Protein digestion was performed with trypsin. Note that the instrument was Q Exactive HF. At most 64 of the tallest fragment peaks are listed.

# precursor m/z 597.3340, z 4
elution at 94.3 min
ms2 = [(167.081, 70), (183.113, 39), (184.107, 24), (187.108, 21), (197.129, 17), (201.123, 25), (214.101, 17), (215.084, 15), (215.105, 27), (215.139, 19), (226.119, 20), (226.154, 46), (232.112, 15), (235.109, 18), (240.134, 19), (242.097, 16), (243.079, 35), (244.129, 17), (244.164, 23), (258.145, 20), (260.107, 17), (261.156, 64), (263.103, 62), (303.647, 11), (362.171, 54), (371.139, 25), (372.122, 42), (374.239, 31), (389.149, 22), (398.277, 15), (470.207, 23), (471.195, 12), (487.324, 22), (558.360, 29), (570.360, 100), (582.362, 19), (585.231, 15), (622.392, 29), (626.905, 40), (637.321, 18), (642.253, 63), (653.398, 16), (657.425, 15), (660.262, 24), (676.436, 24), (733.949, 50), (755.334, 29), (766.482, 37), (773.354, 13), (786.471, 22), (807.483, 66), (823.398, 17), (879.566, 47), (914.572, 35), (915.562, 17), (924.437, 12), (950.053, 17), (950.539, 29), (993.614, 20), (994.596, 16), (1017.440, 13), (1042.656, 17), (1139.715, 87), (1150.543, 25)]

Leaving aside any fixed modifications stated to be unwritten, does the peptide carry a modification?
No modifications to list.

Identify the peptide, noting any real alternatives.
QMEVDGIFDVLPKKEVALLNK
Est. probability: 0.99

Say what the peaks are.
y10²⁺ = 570.360, y10 = 1139.715, y14²⁺ = 807.483, y2 = 261.156, b6-H2O = 642.253, internal FD = 263.103, internal FDV = 362.171, y13²⁺ = 733.949, internal PK = 226.154, b3-NH3 = 372.122, y11²⁺ = 626.905, y8 = 914.572, b2-NH3 = 243.079, y3 = 374.239, y5 = 558.360, b7-H2O = 755.334, internal VD = 215.105, b3-H2O = 371.139, y12²⁺ = 676.436, b6 = 660.262, y4²⁺ = 244.164, b4-H2O = 470.207, y4 = 487.324, b3 = 389.149, y7 = 786.471, internal VD-CO = 187.108, internal KE = 258.145, internal PKKEV = 582.362, internal KE-H2O = 240.134, internal FD-CO = 235.109, y2-NH3 = 244.129, y9 = 1042.656, b2 = 260.107, y17²⁺ = 950.053, b2-H2O = 242.097, internal PKKEVA = 653.398, a2 = 232.112, b5-H2O = 585.231, y6 = 657.425, b7 = 773.354, b9-H2O = 1017.440, b4-NH3 = 471.195

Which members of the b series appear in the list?
b2, b3, b6 and b7.

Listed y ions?
y2, y3, y4, y5, y6, y7, y8, y9, y10, y11, y12, y13, y14 and y17.